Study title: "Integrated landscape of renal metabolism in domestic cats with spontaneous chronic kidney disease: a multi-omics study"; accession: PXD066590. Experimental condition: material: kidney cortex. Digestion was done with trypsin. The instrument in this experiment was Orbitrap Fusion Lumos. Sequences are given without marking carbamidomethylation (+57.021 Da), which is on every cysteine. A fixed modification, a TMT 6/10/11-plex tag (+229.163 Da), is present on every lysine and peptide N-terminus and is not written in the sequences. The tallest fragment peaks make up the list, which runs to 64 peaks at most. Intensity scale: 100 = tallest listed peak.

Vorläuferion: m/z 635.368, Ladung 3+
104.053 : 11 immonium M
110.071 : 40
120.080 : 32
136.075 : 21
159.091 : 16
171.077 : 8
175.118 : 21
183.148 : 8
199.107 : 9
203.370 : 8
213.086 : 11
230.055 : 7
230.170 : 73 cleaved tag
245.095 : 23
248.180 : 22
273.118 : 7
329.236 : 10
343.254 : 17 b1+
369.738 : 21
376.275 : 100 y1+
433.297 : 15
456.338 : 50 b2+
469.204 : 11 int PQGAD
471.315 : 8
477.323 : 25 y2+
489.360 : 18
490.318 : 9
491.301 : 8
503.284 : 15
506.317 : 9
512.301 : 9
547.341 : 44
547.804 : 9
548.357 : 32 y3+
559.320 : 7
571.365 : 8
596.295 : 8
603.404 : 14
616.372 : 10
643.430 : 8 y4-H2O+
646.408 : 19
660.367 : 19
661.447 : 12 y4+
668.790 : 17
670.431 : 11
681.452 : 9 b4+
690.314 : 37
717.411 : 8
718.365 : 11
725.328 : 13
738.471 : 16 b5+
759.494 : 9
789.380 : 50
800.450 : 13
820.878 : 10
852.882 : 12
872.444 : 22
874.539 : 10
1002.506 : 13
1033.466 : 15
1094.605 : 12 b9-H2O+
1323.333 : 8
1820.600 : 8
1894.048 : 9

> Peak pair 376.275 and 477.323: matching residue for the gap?
Taking the difference yields 101.048, in agreement with threonine (T), residue mass 101.048.

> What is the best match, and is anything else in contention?
LIPQGADSTMLATK
Confidence: very high, 99%